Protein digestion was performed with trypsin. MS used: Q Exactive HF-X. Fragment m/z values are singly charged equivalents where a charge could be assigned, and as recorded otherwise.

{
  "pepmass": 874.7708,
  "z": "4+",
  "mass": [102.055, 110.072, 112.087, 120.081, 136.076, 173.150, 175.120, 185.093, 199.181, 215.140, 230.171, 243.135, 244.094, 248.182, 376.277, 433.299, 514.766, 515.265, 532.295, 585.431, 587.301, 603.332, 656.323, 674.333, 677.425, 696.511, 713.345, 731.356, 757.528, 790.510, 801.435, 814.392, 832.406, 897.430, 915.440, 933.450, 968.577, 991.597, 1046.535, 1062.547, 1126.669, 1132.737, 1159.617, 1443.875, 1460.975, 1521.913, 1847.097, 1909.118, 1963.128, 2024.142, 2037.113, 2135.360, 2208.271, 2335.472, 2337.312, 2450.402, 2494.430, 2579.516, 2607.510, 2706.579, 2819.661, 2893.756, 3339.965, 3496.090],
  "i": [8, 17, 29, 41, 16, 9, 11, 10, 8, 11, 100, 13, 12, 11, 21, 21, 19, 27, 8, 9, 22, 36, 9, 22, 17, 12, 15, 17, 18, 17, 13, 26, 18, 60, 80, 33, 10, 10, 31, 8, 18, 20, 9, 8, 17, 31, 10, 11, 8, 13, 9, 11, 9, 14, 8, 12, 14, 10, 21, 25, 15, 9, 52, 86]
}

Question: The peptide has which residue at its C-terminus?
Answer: Lysine (K).

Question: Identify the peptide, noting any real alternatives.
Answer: [+229.1629]-STGGAPTFNVTVTK[+229.1629]TDK[+229.1629]TLVLLMGK[+229.1629]
Posterior probability: 99%

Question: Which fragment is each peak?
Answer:
- 376.277: y1
- 433.299: y2
- 677.425: y4
- 790.510: y5
- 1460.975: y9
- 2135.360: y13
- 2335.472: y15
- 2893.756: y20
- 532.295: b4
- 603.332: b5
- 801.435: b7
- 1062.547: b9
- 2494.430: b18
- 2607.510: b19
- 2706.579: b20
- 2819.661: b21
- 2579.516: a19
- 3496.090: precursor
- 120.081: immonium F
- 230.171: cleaved tag

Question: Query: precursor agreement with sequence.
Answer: The calculated m/z is 874.7712, so the error is -0.5 ppm.

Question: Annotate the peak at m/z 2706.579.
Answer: The annotation at m/z 2706.579 is b20, which stands for the first 20 residues (STGGAPTFNVTVTKTDKTLV), charge 1+.

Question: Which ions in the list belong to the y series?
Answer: y1, y2, y4, y5, y9, y13, y15 and y20.